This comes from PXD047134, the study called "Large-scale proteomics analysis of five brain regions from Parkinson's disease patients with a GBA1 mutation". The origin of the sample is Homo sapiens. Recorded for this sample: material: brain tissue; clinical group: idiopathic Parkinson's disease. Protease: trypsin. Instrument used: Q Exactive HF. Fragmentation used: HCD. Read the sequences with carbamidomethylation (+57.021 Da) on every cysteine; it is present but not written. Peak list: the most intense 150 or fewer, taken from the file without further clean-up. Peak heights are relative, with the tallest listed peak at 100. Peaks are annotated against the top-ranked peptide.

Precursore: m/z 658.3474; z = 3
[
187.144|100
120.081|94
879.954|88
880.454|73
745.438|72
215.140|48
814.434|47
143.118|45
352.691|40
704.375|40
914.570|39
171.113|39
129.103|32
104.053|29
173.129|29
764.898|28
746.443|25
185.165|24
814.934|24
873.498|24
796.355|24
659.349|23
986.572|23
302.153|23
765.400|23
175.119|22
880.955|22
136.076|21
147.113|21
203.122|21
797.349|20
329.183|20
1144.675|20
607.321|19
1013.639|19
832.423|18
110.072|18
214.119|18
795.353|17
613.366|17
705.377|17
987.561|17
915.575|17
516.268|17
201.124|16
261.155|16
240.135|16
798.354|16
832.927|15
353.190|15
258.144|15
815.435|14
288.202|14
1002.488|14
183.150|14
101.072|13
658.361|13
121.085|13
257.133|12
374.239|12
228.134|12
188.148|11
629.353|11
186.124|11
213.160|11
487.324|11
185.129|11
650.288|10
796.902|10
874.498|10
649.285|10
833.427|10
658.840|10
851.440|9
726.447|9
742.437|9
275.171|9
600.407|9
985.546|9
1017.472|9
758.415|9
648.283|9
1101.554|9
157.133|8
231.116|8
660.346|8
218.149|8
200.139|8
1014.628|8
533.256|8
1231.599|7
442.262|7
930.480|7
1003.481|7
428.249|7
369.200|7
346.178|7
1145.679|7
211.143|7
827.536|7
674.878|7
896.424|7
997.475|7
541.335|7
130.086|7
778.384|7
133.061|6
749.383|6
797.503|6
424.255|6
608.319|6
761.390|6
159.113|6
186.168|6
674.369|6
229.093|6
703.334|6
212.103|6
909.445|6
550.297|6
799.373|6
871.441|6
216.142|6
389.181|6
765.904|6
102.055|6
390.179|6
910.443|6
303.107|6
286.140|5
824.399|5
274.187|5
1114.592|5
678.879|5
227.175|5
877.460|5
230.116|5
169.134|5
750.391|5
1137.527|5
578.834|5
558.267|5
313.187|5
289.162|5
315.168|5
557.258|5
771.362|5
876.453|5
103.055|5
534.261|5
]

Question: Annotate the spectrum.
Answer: y1 at 175.12, y3 at 369.20, y4 at 516.27, y5 at 629.35, y6 at 742.44, y11++ at 678.88, y13++ at 764.90, y14++ at 814.43, y15++ at 879.95, b2 at 215.14, b3 at 346.18, b11 at 1231.60, y15-NH3++ at 871.44, a2 at 187.14, immonium E at 102.06, immonium M at 104.05, immonium H at 110.07, immonium F at 120.08, immonium F isotope at 121.09, a2 isotope at 188.15, b2 isotope at 216.14, y13++ isotope at 765.40, y13++ 2nd isotope at 765.90, y14++ isotope at 814.93, y14++ 2nd isotope at 815.44, y15++ isotope at 880.45, y15++ 2nd isotope at 880.96

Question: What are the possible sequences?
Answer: {"TLMVGDRLETDILFGHR": "99%"}
Looks chimeric with: AVMVSNILLINK (2+, m/z 657.90): y1 at 147.11, b2 at 171.11, y2 at 261.16, b3 at 302.15, y3 at 374.24, y4 at 487.32, y5 at 600.41, y7 at 827.54, y8 at 914.57, y9 at 1013.64, y10 at 1144.68